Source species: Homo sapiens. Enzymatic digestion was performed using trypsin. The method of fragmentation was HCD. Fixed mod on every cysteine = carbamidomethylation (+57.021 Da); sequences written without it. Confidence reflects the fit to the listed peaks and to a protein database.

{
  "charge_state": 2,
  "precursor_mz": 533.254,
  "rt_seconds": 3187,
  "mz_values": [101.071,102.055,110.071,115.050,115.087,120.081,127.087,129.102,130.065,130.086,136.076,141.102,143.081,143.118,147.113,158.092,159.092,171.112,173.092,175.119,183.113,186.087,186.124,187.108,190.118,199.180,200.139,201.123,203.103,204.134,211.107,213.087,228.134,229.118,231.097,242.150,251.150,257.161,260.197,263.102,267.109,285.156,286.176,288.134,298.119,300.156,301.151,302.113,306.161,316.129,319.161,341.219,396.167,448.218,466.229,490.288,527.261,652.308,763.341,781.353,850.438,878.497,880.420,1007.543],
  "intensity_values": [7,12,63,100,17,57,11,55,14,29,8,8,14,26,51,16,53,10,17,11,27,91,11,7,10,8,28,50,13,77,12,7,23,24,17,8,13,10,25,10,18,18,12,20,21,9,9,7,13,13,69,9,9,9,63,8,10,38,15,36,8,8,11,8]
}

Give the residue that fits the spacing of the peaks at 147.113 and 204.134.
The difference is 57.021, which corresponds to glycine (G), residue mass 57.021.

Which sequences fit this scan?
[+43.0058]-AAVEWFDGK - 0.99

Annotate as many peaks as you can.
102.055 is Imm-E, 115.050 is b1, 120.081 is Imm-F, 129.102 is y1-H2O, 130.086 is y1-NH3, 143.118 is internal AV-CO, 147.113 is y1, 158.092 is a2, 159.092 is Imm-W, 171.112 is internal AV, 186.087 is b2, 186.124 is y2-H2O, 187.108 is y2-NH3, 201.123 is internal VE-CO, 204.134 is y2, 211.107 is internal VE-H2O, 229.118 is internal VE, 257.161 is a3, 263.102 is internal FD, 285.156 is b3, 288.134 is internal EW-CO, 298.119 is internal EW-H2O, 300.156 is internal AVE, 301.151 is y3-H2O, 316.129 is internal EW, 319.161 is y3, 448.218 is y4-H2O, 466.229 is y4, 652.308 is y5, 763.341 is y6-H2O, 781.353 is y6, 880.420 is y7

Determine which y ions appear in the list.
y1, y2, y3, y4, y5, y6 and y7.

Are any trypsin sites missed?
Zero missed sites.